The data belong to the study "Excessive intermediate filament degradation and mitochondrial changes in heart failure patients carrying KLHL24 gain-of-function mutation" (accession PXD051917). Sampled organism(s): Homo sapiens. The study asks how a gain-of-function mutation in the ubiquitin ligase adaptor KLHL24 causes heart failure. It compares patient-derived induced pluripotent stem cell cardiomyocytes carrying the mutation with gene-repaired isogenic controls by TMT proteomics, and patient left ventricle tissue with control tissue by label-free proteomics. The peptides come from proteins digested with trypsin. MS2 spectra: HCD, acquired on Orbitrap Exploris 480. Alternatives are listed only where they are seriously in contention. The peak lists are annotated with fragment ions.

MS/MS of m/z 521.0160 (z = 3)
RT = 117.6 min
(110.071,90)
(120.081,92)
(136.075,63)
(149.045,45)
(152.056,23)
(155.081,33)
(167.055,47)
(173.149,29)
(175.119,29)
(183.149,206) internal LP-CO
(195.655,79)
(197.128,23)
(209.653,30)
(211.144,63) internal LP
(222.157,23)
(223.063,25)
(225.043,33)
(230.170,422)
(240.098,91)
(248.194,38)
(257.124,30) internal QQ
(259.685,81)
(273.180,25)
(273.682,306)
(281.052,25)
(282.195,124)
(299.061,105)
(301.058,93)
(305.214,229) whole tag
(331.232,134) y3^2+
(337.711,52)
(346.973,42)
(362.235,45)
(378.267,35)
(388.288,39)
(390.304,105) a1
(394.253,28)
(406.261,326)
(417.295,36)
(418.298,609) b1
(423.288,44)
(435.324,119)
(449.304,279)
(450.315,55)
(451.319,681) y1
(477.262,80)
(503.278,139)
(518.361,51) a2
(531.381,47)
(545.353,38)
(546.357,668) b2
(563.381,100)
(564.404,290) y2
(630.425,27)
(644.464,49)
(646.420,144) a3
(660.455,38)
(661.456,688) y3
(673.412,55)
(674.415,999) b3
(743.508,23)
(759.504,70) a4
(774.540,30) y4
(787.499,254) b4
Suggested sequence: [TMTpro]-LQQLLPLK[TMTpro] (confidence 99%)
Calculated mass: 1560.0260 Da
Matched intensity: 59%
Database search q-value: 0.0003
Organism: Homo sapiens
Precursor neutral mass: 1560.026 Da